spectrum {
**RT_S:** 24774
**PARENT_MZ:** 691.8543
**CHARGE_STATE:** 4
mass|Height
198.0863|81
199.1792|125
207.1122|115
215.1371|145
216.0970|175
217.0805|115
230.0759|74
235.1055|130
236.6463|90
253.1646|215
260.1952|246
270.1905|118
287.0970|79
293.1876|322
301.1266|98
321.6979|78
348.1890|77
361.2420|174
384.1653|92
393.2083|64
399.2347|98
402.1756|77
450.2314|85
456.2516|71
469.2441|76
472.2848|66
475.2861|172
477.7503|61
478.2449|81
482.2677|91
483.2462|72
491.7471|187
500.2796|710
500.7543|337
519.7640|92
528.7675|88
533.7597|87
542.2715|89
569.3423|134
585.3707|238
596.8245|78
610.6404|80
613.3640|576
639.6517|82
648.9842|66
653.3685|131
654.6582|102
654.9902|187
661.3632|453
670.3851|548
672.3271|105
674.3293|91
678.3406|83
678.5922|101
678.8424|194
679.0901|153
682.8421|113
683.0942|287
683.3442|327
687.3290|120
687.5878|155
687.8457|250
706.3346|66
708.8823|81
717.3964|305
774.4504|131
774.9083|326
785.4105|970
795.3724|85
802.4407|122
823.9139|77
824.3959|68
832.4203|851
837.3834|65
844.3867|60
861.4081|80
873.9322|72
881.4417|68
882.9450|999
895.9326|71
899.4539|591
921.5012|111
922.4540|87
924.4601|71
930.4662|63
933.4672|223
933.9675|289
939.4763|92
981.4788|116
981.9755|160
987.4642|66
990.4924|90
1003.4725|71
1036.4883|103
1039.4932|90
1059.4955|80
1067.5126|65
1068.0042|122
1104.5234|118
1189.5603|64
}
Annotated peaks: 198.0863 is internal NT-H2O | 215.1371 is internal TL | 216.0970 is internal NT | 217.0805 is internal TD | 230.0759 is internal DN | 253.1646 is b2-NH3 | 260.1952 is y2 | 270.1905 is b2 | 287.0970 is internal GDN | 301.1266 is internal WN | 361.2420 is y3 | 384.1653 is internal WNT-H2O | 393.2083 is b7 2+ | 399.2347 is b3 | 402.1756 is internal WNT | 450.2314 is b8 2+ | 472.2848 is a4 | 475.2861 is y4 | 482.2677 is b4-H2O | 491.7471 is b9-H2O 2+ | 500.2796 is b4 | 500.7543 is b9 2+ | 542.2715 is b10-H2O 2+ | 585.3707 is a5 | 596.8245 is y9 2+ | 613.3640 is b5 | 653.3685 is y10 2+ | 661.3632 is y5 | 670.3851 is b6 | 687.5878 is parent-NH3 4+ | 708.8823 is y11-NH3 2+ | 717.3964 is y11 2+ | 774.4504 is y6 | 774.9083 is y12 2+ | 785.4105 is b7 | 823.9139 is y13-NH3 2+ | 832.4203 is y13 2+ | 873.9322 is y14-H2O 2+ | 881.4417 is b8-H2O | 882.9450 is y14 2+ | 899.4539 is b8 | 924.4601 is y15-H2O 2+ | 933.4672 is y15 2+ | 933.9675 is y15 2+ 13C | 981.4788 is y16-H2O 2+ | 981.9755 is y16-NH3 2+ | 987.4642 is b17-NH3 2+ | 990.4924 is y16 2+ | 1039.4932 is y17-NH3 2+ | 1067.5126 is y18-H2O 2+ | 1068.0042 is y18-NH3 2+
Peptide call: LRETLGDNTTDDQLRDFIWNTLK (0.99)
Modifications: none | Bonds covered: 18 of 22 | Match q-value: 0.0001

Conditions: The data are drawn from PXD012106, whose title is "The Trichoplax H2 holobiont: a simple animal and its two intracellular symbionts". This sample is of Trichoplax sp. H2 origin. Sample details: material: whole animals. Digested with trypsin. Fragmentation: HCD; instrument: Q Exactive.